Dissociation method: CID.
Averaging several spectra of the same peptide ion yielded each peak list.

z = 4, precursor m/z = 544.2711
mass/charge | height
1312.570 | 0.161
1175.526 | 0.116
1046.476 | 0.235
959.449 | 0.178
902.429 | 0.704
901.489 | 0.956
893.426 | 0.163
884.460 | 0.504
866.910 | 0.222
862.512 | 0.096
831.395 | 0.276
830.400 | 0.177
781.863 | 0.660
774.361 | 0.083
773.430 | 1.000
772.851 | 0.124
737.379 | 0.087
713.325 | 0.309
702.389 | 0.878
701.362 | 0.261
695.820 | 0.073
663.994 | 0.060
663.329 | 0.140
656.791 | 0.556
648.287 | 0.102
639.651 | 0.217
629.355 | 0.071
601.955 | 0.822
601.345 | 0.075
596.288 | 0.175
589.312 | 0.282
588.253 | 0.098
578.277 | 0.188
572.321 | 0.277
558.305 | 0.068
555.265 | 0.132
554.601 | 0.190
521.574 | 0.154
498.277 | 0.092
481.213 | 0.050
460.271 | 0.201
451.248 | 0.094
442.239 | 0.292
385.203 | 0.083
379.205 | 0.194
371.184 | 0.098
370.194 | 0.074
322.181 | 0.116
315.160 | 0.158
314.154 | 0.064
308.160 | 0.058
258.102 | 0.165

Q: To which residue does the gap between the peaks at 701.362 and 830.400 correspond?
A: Observed 129.038, residue mass 129.043, matched to glutamate (E).

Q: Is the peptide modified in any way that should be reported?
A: No, nothing to report.

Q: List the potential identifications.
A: DAAIAAVHLHESEEEHIFR
Confidence: 0.99

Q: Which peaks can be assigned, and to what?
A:
ion	m/z
b3	258.102
y2	322.181
b4	371.184
internal AAVH	379.205
y12^3	521.574
y13^3	554.601
y4	572.321
y14^3	578.277
y9^2	588.253
y15^3	601.955
y16^3	639.651
y10-NH3^2	648.287
y10^2	656.791
y17^3	663.329
y5	701.362
y11^2	713.325
y12-H2O^2	772.851
y12^2	781.863
y6	830.400
y13^2	831.395
y14^2	866.910
y15-H2O^2	893.426
y15^2	902.429
y7	959.449
y8	1046.476
y9	1175.526
y10	1312.570

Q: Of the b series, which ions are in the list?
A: b3 and b4.